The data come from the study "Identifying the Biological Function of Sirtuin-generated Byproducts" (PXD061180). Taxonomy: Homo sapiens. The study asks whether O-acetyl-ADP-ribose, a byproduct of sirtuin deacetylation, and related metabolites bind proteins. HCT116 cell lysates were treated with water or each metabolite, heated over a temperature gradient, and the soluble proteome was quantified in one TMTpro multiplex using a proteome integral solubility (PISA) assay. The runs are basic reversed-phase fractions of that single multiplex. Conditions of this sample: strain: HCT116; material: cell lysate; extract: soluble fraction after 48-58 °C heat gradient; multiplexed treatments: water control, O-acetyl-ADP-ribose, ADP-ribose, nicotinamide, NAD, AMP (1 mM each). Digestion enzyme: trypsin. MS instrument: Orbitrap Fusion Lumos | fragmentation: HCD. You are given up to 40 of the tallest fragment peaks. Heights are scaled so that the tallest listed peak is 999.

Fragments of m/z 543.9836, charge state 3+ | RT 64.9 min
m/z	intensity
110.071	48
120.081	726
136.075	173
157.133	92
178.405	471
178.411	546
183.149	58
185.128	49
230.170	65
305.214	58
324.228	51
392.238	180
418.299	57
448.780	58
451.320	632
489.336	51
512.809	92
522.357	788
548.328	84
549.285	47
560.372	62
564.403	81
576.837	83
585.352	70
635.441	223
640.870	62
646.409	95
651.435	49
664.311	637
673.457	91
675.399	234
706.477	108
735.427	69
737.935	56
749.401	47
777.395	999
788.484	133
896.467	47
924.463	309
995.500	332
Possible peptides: {"(+304.21)-EDDLFAIAK(+304.21)": "high, 99%"}
Modified residues: a TMTpro tag on the N-terminus and a TMTpro tag on K9 | Theoretical neutral mass: 1628.9271 Da | Precursor error: +1.2 ppm
Peaks accounted for: 451.320: y1, 522.357: y2, 635.441: y3, 706.477: y4, 549.285: b2, 664.311: b3, 777.395: b4, 924.463: b5, 995.500: b6, 749.401: a4, 896.467: a5, 157.133: int AI-CO, 185.128: int AI, 120.081: Imm-F, 305.214: cleaved tag